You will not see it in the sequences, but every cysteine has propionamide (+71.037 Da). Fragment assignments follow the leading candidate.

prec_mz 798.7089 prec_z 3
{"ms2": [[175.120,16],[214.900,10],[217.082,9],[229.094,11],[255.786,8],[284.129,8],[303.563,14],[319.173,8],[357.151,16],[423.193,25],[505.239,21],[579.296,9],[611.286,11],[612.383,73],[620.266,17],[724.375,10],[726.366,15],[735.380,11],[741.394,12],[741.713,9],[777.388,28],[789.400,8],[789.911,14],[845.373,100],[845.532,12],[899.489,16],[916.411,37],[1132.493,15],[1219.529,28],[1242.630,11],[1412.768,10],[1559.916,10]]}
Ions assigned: 175.120 y1 +R, 319.173 y3 +SG, 505.239 y5 +GE, 620.266 y6 +D, 845.373 y8 +PQ, 423.193 y8²⁺, 916.411 y9 +A, 1132.493 y11 +SE, 1219.529 y12 +S, 229.094 b2 +NN, 357.151 b3 +Q, 741.394 b7, 611.286 b6-NH3, 217.082 int(SE)
Ranking:
1. NNQSALLYGTLSSEAPQDGESGR, probability 0.99
PTMs: none; Elemental formula: C98H156N30O40; Calculated monoisotopic mass: 2393.1095 Da; Intensity explained: 54%; Cleavages seen: 11 of 22; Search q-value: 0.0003; Protein's organism: Bos taurus; Neutral mass: 2393.105 Da; Residues whose order the peaks leave open: S4-L7, Y8-L11, S13-E14, P16-Q17, G19-E20, S21-G22

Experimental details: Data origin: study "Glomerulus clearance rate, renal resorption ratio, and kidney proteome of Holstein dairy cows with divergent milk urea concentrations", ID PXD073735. The sample was prepared from Bos taurus. Sample conditions: strain: German Holstein; material: kidney cortex and medulla; medium: total mixed ration, 15% crude protein. The proteins underwent trypsin digestion. Mass spectrometer used: Q Exactive HF.